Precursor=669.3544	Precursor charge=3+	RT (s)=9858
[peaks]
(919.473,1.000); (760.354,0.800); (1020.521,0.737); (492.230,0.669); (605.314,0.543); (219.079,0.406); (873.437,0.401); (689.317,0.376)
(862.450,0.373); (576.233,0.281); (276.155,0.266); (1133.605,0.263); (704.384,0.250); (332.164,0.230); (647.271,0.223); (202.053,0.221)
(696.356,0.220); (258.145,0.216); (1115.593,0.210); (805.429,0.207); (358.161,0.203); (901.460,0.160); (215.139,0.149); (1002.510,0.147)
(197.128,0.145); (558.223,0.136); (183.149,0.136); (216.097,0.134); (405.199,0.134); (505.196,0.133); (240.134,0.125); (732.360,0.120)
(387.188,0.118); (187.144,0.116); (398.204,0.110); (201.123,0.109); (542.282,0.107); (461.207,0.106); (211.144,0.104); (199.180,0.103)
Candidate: AM[Oxidation]LEDIAILTGGTVISEEK (prob. 90%)
Modifications: oxidation on M2 | Chemical formula: C86H148N20O32S | Precursor error: +6.2 ppm | Share of listed intensity explained: 89% | Backbone bonds with an ion: 16 of 18 | Stretches of unproven order: A1-M2, E18-K19
Fragment assignments: int(LT-CO) (187.144), int(LT-H2O) (197.128), int(TV) (201.123), int(LT) (215.139), int(TGG) (216.097), b2 (219.079), y2-H2O (258.145), y2 (276.155), b3 (332.164), int(LED) (358.161), y3-H2O (387.188), y3 (405.199), b4 (461.207), y4 (492.230), int(M[Oxidation]LED) (505.196), b5-H2O (558.223), b5 (576.233), y5 (605.314), b6 (689.317), b7-CH4SO (696.356), y6 (704.384), a7 (732.360), b7 (760.354), y7 (805.429), y8 (862.450), b8 (873.437), y9-H2O (901.460), y9 (919.473), y10-H2O (1002.510), y10 (1020.521), y11-H2O (1115.593), y11 (1133.605)

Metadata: The sample was sourced from Chlorobaculum tepidum TLS. Sample conditions: material: whole cell lysate; time: 40 hours post incubation. Proteins were digested with trypsin. Precursor fragmentation: HCD.